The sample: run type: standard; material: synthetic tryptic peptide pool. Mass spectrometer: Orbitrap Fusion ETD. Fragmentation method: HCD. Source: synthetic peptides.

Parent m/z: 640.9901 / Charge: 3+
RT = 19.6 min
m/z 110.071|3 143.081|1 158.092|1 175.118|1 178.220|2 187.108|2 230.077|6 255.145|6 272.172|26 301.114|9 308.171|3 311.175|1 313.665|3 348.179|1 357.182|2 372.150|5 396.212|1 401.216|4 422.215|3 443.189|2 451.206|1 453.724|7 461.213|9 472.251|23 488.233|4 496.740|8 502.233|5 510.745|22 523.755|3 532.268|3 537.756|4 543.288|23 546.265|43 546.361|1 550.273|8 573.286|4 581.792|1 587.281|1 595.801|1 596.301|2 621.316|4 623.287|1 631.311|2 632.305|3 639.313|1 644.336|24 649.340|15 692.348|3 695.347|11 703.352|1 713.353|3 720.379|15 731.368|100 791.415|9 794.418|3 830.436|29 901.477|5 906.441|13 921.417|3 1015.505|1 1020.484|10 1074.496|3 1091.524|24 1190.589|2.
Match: VAHNQVAADNAVSTAAEPR (0.99)
Modifications: none; Chemical formula: C79H129N27O29; Theoretical neutral mass: 1919.9450 Da; Bonds covered: 16 of 18; Order not fixed by the main ion series: V1-H3
Labelled peaks: 110.071 [imm H] | 143.081 [internal AA] | 158.092 [y_1-NH3+] | 175.118 [y_1+] | 187.108 [internal VS] | 230.077 [internal DN] | 255.145 [y_2-NH3+] | 272.172 [y_2+] | 301.114 [internal ADN] | 308.171 [b_3+] | 313.665 [y_6-H2O++] | 357.182 [y_7-H2O++] | 372.150 [internal AADN] | 396.212 [b_8++] | 401.216 [y_3+] | 422.215 [b_4+] | 451.206 [internal AHNQ] | 453.724 [b_9++] | 472.251 [y_4+] | 502.233 [b_10-NH3++] | 510.745 [b_10++] | 532.268 [b_5-H2O+] | 537.756 [b_11-NH3++] | 543.288 [y_5+] | 546.265 [b_11++] | 550.273 [b_5+] | 587.281 [b_12-NH3++] | 595.801 [b_12++] | 639.313 [b_13++] | 644.336 [y_6+] | 649.340 [b_6+] | 703.352 [b_7-NH3+] | 713.353 [y_7-H2O+] | 720.379 [b_7+] | 731.368 [y_7+] | 791.415 [b_8+] | 830.436 [y_8+] | 901.477 [y_9+] | 906.441 [b_9+] | 1020.484 [b_10+] | 1074.496 [b_11-NH3+] | 1091.524 [b_11+] | 1190.589 [b_12+]